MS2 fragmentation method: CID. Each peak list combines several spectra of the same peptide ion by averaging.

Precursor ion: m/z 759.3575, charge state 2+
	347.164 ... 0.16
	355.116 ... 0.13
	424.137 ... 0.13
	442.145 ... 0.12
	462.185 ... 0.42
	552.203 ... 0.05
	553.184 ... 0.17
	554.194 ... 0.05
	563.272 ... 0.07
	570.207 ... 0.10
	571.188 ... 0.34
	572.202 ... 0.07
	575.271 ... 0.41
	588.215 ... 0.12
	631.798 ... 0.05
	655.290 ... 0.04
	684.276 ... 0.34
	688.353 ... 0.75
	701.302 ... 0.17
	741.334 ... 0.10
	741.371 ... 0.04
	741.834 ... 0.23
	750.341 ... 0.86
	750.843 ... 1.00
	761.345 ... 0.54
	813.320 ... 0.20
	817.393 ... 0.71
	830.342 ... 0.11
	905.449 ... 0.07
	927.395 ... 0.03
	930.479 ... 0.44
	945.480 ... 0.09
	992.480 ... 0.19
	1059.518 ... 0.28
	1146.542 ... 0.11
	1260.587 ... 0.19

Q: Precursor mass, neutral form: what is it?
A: The calculation (m/z − 1.00728) × 2 returns 1516.700 Da.

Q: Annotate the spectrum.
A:
y(3)	347.164
b(3)-17	355.116
b(4)-17	442.145
y(4)	462.185
b(5)-18	570.207
b(5)-17	571.188
y(5)	575.271
b(5)	588.215
b(6)-17	684.276
y(6)	688.353
b(6)	701.302
precursor-18^2	750.341
precursor-17^2	750.843
b(7)-17	813.320
y(7)	817.393
b(7)	830.342
y(8)	930.479
y(9)	1059.518
y(10)	1146.542
y(11)	1260.587

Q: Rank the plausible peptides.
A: QENSELELIDDGR, probability 0.99

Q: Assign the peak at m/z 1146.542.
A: m/z 1146.542 is identified as y(10), representing the last 10 residues (SELELIDDGR), charge 1+.

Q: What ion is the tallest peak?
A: That peak, m/z 750.843, is precursor-17^2: the whole peptide after loss of ammonia.

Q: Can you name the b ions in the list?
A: b5, b6 and b7.